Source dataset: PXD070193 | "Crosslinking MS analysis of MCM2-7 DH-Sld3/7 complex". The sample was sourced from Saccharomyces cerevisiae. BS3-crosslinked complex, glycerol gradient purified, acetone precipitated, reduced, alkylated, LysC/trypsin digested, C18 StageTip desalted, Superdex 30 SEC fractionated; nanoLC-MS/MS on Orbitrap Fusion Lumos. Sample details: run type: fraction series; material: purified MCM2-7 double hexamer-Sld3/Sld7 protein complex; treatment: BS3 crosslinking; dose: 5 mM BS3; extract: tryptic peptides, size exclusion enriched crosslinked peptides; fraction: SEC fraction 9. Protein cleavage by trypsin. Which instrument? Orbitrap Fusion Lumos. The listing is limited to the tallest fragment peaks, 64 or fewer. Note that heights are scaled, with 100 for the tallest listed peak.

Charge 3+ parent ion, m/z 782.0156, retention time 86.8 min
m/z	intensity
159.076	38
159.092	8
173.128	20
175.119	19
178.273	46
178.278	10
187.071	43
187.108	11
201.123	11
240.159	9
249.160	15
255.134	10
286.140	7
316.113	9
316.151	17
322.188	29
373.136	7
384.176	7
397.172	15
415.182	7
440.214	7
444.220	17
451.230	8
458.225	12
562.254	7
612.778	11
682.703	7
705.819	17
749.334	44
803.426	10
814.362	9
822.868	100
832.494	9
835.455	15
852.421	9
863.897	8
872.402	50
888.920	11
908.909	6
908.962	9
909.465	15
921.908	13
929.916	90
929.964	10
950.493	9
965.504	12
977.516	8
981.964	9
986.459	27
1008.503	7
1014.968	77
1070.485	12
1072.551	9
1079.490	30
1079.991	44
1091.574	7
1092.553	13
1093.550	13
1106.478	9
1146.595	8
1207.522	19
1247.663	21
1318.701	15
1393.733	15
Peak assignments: 175.119: y1 +R, 322.188: y2 +F, 451.230: y3 +E, 562.254: y8^2, 612.778: y9^2 +T, 705.819: y10^2 +W, 749.334: y11^2 +S, 822.868: y12^2 +F, 872.402: y13^2 +V, 929.916: y14^2 +D, 986.459: y15^2 +L, 1014.968: y16^2 +G, 1079.490: y17^2 +E, 187.071: b2 +GE, 316.113: b3 +E, 373.136: b4 +G, 1106.478: y8-NH3, 1207.522: y9-NH3, 814.362: y12-NH3^2, 863.897: y13-NH3^2, 1070.485: y17-H2O^2, 159.076: a2, 286.140: int. GLD, 415.182: int. EGLD, 159.092: imm. W, 1079.991: y17^2+i
Rank 1: GEEGLDVFSWTEEEEREFR 99%
PTMs: none | Precursor error: -1.8 ppm | Explained intensity: 61% | Bond coverage: 13 of 18 | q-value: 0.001 | Protein match: DNA replication licensing factor MCM2 (MCM2, P29469) | Location: 467-485